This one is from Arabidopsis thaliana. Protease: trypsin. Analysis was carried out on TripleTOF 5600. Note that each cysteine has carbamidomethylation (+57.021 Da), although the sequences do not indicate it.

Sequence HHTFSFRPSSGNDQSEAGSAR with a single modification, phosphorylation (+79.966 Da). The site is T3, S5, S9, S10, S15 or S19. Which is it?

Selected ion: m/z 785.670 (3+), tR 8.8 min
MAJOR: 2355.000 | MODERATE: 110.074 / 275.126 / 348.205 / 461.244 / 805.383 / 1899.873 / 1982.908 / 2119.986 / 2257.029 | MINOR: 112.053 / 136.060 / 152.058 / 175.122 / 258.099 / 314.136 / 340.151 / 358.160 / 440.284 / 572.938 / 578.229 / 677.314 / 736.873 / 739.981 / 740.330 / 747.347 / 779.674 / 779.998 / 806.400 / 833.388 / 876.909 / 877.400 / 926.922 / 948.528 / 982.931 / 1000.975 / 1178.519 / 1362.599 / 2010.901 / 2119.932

The peptide is HHT[Phospho]FSFRPSSGNDQSEAGSAR, with the modification on T3. Judged by y17^2 at 876.909 and y18 at 1899.873, the fit is to T3 and not to S5. The fragment evidence, y17^2 at 876.909, y14 at 1362.599 and y18 at 1899.873, agrees with T3 but not with S9. Supporting ion data: y17^2 at 876.909, y14 at 1362.599 and y18 at 1899.873. Fit: T3, not S10.

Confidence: fairly high, 95%
Could also be: HHTFS[Phospho]FRPSSGNDQSEAGSAR - very low, 5%
Fragment matches (top candidate):
110.074	imm(H)
175.122	y1
275.126	b2
358.160	b3-98
461.244	y5
739.981	y20^3
779.674	parent-18^3
779.998	parent-17^3
805.383	y8
833.388	y16^2
876.909	y17^2
1178.519	y12
1362.599	y14
1899.873	y18
1982.908	y19-98
2119.986	y20-98
2355.000	parent